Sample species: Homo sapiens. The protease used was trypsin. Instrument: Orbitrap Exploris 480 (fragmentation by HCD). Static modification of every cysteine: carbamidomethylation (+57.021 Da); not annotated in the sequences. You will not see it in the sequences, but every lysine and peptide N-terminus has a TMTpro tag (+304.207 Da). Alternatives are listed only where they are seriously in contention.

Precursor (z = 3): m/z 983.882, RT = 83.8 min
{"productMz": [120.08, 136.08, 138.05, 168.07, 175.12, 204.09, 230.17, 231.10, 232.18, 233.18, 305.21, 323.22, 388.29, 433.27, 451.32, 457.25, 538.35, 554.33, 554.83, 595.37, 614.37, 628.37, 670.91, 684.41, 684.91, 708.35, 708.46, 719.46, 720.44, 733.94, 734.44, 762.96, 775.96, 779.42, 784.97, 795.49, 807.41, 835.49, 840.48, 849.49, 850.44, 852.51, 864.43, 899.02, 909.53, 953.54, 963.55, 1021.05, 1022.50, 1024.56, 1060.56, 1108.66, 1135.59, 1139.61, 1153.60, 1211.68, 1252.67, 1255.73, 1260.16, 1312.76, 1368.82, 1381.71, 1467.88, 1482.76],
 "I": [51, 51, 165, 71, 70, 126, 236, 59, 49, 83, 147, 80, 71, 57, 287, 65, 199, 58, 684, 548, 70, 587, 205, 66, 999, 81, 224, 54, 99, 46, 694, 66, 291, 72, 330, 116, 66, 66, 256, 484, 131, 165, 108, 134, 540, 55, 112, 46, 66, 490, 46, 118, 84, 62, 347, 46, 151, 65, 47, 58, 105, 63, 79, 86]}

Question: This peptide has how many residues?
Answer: Residues: 20.

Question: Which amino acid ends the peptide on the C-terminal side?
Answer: K, that is, lysine.

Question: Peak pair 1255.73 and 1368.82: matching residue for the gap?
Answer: The separation is 113.09, consistent with leucine or isoleucine (L/I) at residue mass 113.08.

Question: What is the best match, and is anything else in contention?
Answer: {"QKGADFLVTEVEN[+0.9840]GGSLGSK": "99%"}

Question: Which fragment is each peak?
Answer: 684.91 b7^2; 734.44 b8^2; 554.83 b5^2; 628.37 b6^2; 595.37 y3; 909.53 y7; 1024.56 y8; 849.49 b10^2; 1153.60 y9; 784.97 b9^2; 775.96 b9-18^2; 451.32 y1; 840.48 b10-18^2; 708.46 y4; 538.35 y2; 852.51 y6; 1252.67 y10; 305.21 tag ion; 899.02 b11^2; 1108.66 b5; 795.49 y5; 963.55 b12^2; 1368.82 b7; 1482.76 y12; 1135.59 y9-18; 1467.88 b8; 835.49 y6-17; 1255.73 b6; 1381.71 y11; 231.10 internal TE; 433.27 b1; 120.08 imm. F; 1021.05 b13^2